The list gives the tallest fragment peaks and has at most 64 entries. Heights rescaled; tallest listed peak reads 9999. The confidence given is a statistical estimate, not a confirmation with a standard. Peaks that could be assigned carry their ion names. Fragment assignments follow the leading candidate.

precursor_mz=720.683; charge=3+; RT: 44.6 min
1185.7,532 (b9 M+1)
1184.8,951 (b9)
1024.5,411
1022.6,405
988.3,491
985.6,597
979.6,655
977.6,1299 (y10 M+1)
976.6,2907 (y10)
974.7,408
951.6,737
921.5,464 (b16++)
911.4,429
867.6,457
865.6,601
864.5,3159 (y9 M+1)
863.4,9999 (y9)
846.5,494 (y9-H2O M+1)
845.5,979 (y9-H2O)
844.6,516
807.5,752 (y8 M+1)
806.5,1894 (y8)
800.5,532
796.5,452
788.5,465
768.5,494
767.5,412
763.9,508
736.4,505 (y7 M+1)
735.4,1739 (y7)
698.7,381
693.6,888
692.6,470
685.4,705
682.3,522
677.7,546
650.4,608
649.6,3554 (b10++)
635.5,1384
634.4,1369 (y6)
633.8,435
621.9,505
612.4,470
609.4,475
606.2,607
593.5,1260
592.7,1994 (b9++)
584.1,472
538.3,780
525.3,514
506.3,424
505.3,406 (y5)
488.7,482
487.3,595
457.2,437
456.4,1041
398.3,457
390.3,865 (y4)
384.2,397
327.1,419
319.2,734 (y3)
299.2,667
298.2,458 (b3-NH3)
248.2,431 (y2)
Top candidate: GKENRLC(cam)YYIGATEDAATK
Confidence: near certain, 99%
Lower-ranked matches: none
PTMs: carbamidomethylation on C7 | Molecular formula: C92H146N26O32S | Theoretical neutral mass: 2159.0317 Da | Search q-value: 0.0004 | Order not fixed by the main ion series: G1-Y9, T18-K19

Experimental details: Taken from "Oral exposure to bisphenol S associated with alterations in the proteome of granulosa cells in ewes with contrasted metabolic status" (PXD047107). The sample is from Ovis aries. The study examines how chronic oral bisphenol S exposure (0 or 50 µg/kg/day) affects the granulosa cell proteome of ewes on restricted or well-fed diets, in a 2x2 design with 4 pooled biological replicates per group. The digestion used trypsin. Acquired on LTQ Orbitrap Velos. The fragment scans are low resolution (about ±0.5 m/z).